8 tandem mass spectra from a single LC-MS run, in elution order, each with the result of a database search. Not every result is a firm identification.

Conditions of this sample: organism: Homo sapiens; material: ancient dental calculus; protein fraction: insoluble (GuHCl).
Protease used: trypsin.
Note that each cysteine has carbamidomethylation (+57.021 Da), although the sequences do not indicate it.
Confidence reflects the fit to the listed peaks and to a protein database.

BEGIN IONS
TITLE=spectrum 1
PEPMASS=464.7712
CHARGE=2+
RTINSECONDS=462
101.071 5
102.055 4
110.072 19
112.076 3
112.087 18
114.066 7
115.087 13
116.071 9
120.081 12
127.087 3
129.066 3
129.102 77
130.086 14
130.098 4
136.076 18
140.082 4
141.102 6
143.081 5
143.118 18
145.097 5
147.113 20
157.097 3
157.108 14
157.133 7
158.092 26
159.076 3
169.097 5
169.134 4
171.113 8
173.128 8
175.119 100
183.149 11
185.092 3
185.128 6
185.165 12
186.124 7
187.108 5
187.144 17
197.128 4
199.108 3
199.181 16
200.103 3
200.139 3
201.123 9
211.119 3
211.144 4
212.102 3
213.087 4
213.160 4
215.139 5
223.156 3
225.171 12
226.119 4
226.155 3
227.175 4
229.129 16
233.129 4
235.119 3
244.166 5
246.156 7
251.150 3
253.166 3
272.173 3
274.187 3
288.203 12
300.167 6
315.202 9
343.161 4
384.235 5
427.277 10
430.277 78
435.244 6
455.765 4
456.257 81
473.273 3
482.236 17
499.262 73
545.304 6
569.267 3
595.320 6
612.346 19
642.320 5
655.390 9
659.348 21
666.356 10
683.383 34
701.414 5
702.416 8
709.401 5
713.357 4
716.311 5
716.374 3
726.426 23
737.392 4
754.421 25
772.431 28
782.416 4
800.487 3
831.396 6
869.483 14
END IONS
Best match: RINDLAAR (confidence 99%)
Mass error: +3.0 ppm
Annotated peaks:
175.119 → y1 +R
246.156 → y2 +A
430.277 → y4 +LA
545.304 → y5 +D
659.348 → y6 +N
772.431 → y7 +I
384.235 → b3 +RIN
499.262 → b4 +D
612.346 → b5 +L
683.383 → b6 +A
754.421 → b7 +A
157.108 → y1-H2O
158.092 → y1-NH3
229.129 → y2-NH3
300.167 → y3-NH3
642.320 → y6-NH3
253.166 → b2-NH3
482.236 → b4-NH3
595.320 → b5-NH3
666.356 → b6-NH3
737.392 → b7-NH3
655.390 → a6
726.426 → a7
455.765 → parent-H2O 2+
456.257 → parent-NH3 2+
115.087 → internal-AA-CO
143.081 → internal-AA
157.133 → internal-LA-CO
185.128 → internal-LA
343.161 → internal-IND
112.087 → immonium R-NH3

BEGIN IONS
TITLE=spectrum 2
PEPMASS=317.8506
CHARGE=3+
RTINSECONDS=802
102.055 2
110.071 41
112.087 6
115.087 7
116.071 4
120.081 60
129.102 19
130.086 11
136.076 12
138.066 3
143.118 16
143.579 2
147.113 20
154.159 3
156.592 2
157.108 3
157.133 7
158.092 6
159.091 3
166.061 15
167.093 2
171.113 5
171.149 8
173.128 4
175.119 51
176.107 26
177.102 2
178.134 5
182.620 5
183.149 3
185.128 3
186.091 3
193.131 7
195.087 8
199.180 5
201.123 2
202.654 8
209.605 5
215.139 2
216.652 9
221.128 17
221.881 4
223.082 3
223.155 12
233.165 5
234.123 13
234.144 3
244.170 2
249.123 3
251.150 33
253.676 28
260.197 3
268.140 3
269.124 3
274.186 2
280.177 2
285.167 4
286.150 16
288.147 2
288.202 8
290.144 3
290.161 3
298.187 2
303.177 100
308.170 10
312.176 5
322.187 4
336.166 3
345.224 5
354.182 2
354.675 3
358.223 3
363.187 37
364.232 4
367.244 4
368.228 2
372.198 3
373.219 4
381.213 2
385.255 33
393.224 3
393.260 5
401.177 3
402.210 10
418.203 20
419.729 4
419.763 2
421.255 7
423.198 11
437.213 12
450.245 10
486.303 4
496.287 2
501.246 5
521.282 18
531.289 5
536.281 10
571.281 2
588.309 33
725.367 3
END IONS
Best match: ILHGLQDR (confidence 99%)
Mass error: +0.2 ppm
Annotated peaks:
175.119 → y1 +R
290.144 → y2 +D
418.203 → y3 +Q
209.605 → y3 2+
531.289 → y4 +L
588.309 → y5 +G
725.367 → y6 +H
363.187 → y6 2+
419.729 → y7 2+ +L
364.232 → b3 +ILH
182.620 → b3 2+
421.255 → b4 +G
157.108 → y1-H2O
158.092 → y1-NH3
401.177 → y3-NH3
571.281 → y5-NH3
354.182 → y6-H2O 2+
354.675 → y6-NH3 2+
199.180 → a2
393.260 → a4
312.176 → parent-NH3 3+
308.170 → internal-LHG
110.071 → immonium H
112.087 → immonium R-NH3

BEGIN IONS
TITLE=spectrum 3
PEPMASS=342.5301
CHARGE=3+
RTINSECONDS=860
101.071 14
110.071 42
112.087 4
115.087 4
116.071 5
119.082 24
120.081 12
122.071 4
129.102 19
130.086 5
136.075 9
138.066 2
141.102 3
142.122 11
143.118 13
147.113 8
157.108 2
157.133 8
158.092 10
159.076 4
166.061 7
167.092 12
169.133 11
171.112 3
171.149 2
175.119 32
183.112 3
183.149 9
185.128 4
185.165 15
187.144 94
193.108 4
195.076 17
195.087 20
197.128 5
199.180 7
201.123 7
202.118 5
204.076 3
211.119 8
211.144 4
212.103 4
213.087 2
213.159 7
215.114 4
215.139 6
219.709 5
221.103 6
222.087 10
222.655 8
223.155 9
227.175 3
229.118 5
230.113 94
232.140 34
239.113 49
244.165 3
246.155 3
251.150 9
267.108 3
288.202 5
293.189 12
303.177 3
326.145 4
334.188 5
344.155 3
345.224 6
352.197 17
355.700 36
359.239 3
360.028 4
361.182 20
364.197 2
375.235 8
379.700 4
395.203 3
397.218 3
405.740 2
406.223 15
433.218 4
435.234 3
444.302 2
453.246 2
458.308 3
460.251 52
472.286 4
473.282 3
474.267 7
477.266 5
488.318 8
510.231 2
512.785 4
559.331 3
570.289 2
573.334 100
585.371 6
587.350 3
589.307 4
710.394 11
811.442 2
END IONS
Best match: TITHLVEGR (confidence 99%)
Mass error: +1.9 ppm
Annotated peaks:
175.119 → y1 +R
232.140 → y2 +G
361.182 → y3 +E
460.251 → y4 +V
573.334 → y5 +L
710.394 → y6 +H
355.700 → y6 2+
811.442 → y7 +T
406.223 → y7 2+
215.139 → b2 +TI
453.246 → b4 +TH
157.108 → y1-H2O
158.092 → y1-NH3
215.114 → y2-NH3
344.155 → y3-NH3
397.218 → y7-H2O 2+
197.128 → b2-H2O
435.234 → b4-H2O
187.144 → a2
185.165 → internal-LV-CO
201.123 → internal-VE-CO
211.119 → internal-TH-CO
213.159 → internal-LV
221.103 → internal-TH-H2O
223.155 → internal-HL-CO
229.118 → internal-VE
239.113 → internal-TH
251.150 → internal-HL
334.188 → internal-ITH-H2O
352.197 → internal-ITH
110.071 → immonium H
112.087 → immonium R-NH3

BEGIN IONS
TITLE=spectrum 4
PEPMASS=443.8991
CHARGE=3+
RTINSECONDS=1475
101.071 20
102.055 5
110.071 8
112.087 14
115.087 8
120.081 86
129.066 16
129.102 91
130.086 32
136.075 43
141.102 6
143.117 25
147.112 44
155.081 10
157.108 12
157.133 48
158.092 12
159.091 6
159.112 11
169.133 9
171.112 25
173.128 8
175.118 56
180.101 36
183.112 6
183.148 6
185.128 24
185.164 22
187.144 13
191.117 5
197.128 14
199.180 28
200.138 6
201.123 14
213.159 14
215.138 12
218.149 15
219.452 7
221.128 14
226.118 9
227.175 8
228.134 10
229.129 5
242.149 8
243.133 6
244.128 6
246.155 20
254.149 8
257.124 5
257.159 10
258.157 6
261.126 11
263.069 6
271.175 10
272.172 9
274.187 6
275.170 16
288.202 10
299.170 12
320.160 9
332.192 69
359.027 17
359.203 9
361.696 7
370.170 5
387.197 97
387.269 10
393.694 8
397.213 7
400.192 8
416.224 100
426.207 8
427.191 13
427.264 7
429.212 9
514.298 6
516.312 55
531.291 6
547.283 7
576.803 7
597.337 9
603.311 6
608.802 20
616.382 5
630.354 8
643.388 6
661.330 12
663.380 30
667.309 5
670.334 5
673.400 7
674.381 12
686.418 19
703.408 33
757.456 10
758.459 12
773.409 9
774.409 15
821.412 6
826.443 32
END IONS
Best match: IM[Oxidation]DKYFALGGAK (confidence 99%)
Mass error: -3.3 ppm
Annotated peaks:
147.112 → y1 +K
218.149 → y2 +A
275.170 → y3 +G
332.192 → y4 +G
516.312 → y6 +AL
663.380 → y7 +F
826.443 → y8 +Y
608.802 → y11 2+ +M[Oxidation]DK
261.126 → b2 +IM[Oxidation]
667.309 → b5 +DKY
129.102 → y1-H2O
130.086 → y1-NH3
200.138 → y2-H2O
201.123 → y2-NH3
257.159 → y3-H2O
576.803 → y11-CH4SO 2+
197.128 → b2-CH4SO
603.311 → b5-CH4SO
821.412 → b7-CH4SO
228.134 → internal-LGG
242.149 → internal-ALG
299.170 → internal-ALGG
120.081 → immonium F
136.075 → immonium Y

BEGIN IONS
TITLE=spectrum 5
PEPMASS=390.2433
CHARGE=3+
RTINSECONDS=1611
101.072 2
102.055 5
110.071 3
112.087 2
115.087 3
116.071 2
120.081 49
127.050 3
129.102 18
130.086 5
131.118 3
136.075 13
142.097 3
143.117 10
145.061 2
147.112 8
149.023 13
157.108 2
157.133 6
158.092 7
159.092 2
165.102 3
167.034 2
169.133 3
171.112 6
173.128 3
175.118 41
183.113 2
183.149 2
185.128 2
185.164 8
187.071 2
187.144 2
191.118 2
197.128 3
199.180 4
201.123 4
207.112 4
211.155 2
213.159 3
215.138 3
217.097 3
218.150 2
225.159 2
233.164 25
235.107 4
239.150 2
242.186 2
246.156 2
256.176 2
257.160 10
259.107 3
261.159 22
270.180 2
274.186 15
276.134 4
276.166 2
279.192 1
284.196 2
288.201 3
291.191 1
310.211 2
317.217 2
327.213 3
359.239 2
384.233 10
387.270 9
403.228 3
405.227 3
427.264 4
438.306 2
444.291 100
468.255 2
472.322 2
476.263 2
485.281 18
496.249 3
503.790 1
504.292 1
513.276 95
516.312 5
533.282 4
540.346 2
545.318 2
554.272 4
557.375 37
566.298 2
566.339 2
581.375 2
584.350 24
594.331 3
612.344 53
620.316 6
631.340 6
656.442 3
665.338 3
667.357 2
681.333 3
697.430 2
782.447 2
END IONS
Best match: RVAGEVLGLVR (confidence 99%)
Mass error: -0.6 ppm
Annotated peaks:
175.118 → y1 +R
274.186 → y2 +V
387.270 → y3 +L
444.291 → y4 +G
557.375 → y5 +L
279.192 → y5 2+
656.442 → y6 +V
256.176 → b2 +RV
327.213 → b3 +A
384.233 → b4 +G
513.276 → b5 +E
612.344 → b6 +V
782.447 → b8 +LG
157.108 → y1-H2O
158.092 → y1-NH3
257.160 → y2-NH3
427.264 → y4-NH3
540.346 → y5-NH3
239.150 → b2-NH3
120.081 → b2-NH3 2+
496.249 → b5-NH3
594.331 → b6-H2O
485.281 → a5
584.350 → a6
143.117 → internal-VA-CO
171.112 → internal-VA
185.164 → internal-VL-CO
187.071 → internal-GE
213.159 → internal-VL
270.180 → internal-VLG
284.196 → internal-LGL
102.055 → immonium E
112.087 → immonium R-NH3

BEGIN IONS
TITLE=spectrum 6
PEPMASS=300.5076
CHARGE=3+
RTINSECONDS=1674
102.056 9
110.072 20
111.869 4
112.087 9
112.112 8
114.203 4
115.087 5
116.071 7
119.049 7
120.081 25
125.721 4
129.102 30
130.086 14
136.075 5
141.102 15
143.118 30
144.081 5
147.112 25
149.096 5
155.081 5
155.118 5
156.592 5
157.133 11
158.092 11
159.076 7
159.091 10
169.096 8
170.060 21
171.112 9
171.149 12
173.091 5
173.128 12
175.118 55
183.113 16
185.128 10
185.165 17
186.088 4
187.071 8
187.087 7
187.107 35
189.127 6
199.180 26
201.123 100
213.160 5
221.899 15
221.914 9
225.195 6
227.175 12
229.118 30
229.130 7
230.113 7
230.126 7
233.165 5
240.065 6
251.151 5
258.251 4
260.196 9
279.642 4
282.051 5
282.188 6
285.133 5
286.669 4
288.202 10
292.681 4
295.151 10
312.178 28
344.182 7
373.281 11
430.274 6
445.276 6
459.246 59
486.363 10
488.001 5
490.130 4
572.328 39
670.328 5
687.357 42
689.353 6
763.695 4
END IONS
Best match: VLDLFHR (confidence 50%) or VLDIFHR (confidence 50%)
The I/L forms fit the peaks equally well.
Annotated peaks for the leading candidate:
175.118 → y1 +R
312.178 → y2 +H
156.592 → y2 2+
459.246 → y3 +F
230.126 → y3 2+
572.328 → y4 +L
286.669 → y4 2+
687.357 → y5 +D
344.182 → y5 2+
213.160 → b2 +VL
158.092 → y1-NH3
295.151 → y2-NH3
670.328 → y5-NH3
185.165 → a2
110.072 → immonium H
112.087 → immonium R-NH3
120.081 → immonium F

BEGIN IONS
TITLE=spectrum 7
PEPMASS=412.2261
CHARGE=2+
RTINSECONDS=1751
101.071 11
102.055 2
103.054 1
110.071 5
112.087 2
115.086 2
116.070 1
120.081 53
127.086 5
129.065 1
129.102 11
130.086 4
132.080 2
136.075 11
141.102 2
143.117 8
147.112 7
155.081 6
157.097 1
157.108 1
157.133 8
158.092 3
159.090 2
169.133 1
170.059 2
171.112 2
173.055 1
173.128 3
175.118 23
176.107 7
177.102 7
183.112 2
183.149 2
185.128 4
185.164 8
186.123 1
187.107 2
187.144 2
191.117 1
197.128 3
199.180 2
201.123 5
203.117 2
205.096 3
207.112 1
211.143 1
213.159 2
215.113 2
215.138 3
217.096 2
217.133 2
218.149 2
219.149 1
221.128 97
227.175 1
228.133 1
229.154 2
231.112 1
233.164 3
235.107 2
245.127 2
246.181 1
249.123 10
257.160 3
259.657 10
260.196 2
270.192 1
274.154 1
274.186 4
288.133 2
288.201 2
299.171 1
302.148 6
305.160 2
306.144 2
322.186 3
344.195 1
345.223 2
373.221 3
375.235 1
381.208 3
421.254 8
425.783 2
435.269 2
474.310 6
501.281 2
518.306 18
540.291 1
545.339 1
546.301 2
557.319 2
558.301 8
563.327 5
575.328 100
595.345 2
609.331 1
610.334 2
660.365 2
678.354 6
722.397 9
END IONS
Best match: TFGPFVR (confidence 99%)
Mass error: -1.4 ppm
Annotated peaks:
175.118 → y1 +R
274.186 → y2 +V
421.254 → y3 +F
518.306 → y4 +P
259.657 → y4 2+
575.328 → y5 +G
722.397 → y6 +F
249.123 → b2 +TF
306.144 → b3 +G
157.108 → y1-H2O
158.092 → y1-NH3
257.160 → y2-NH3
501.281 → y4-NH3
558.301 → y5-NH3
231.112 → b2-H2O
288.133 → b3-H2O
221.128 → a2
127.086 → internal-GP-CO
155.081 → internal-GP
177.102 → internal-FG-CO
205.096 → internal-FG
217.133 → internal-PF-CO
245.127 → internal-PF
302.148 → internal-FGP
344.195 → internal-PFV
112.087 → immonium R-NH3
120.081 → immonium F

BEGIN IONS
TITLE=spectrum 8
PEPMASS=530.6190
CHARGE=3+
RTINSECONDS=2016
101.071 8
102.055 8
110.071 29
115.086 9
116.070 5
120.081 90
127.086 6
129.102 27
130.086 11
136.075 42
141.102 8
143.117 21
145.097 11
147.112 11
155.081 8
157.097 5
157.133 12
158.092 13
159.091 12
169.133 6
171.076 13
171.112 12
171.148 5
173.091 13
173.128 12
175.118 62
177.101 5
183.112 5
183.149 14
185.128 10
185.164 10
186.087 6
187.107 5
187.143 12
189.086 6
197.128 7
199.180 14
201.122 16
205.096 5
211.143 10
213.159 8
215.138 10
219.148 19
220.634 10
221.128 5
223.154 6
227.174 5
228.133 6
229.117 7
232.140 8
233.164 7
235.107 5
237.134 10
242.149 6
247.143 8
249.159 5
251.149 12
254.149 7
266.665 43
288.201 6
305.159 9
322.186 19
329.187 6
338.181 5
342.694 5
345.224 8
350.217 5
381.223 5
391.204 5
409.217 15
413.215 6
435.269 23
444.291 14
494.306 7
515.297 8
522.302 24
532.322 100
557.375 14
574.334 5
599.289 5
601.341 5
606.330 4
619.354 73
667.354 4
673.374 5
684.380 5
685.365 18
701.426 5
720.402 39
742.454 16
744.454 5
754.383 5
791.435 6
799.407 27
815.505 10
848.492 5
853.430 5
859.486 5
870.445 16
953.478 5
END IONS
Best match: ATVHLYNATSPLFR (confidence 99%)
Mass error: -0.6 ppm
Annotated peaks:
175.118 → y1 +R
322.186 → y2 +F
435.269 → y3 +L
532.322 → y4 +P
266.665 → y4 2+
619.354 → y5 +S
720.402 → y6 +T
791.435 → y7 +A
173.091 → b2 +AT
409.217 → b4 +VH
522.302 → b5 +L
685.365 → b6 +Y
799.407 → b7 +N
870.445 → b8 +A
158.092 → y1-NH3
305.159 → y2-NH3
515.297 → y4-NH3
601.341 → y5-H2O
155.081 → b2-H2O
254.149 → b3-H2O
391.204 → b4-H2O
667.354 → b6-H2O
953.478 → b9-H2O
145.097 → a2
381.223 → a4
494.306 → a5
171.076 → internal-TS-H2O
173.128 → internal-TV-CO
183.112 → internal-TV-H2O
183.149 → internal-PL-CO
186.087 → internal-NA
189.086 → internal-TS
201.122 → internal-TV
211.143 → internal-PL
223.154 → internal-HL-CO
237.134 → internal-VH
251.149 → internal-HL
338.181 → internal-TVH
350.217 → internal-VHL
110.071 → immonium H
120.081 → immonium F
136.075 → immonium Y